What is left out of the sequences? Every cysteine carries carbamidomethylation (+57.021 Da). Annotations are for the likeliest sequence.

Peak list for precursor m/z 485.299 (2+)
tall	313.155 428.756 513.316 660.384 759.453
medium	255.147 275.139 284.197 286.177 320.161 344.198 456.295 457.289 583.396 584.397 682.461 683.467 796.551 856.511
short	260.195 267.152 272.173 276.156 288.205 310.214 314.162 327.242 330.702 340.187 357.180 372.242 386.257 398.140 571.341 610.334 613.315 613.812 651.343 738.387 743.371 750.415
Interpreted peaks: y6 (660.384), y8 2+ (428.756), y7 (759.453), y5 (513.316), y8 (856.511), y4 (456.295), internal-PVF (344.198), y2 (288.205), b3 (310.214)
Ranking: {"IPVFGPALR": 0.99}
Modified residues: none; Chemical formula: C47H76N12O10; Monoisotopic mass: 968.5807 Da; Bonds covered: 6 of 8; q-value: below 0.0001; Protein: 1-acyl-sn-glycerol-3-phosphate acyltransferase (MXAN_5578, Q1D0V6); Measured neutral mass: 968.583 Da; Residues whose order the peaks leave open: P6-A7, L8-R9

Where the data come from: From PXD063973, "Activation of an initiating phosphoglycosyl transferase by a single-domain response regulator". The sample was sourced from Myxococcus xanthus DK 1622. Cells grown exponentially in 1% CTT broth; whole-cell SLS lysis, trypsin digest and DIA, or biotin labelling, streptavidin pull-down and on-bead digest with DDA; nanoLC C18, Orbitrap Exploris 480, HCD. Recorded for this sample: strain: DK1622 background; material: cells. The proteins were cleaved with trypsin. Note that the data were acquired on Orbitrap Exploris 480 with HCD fragmentation.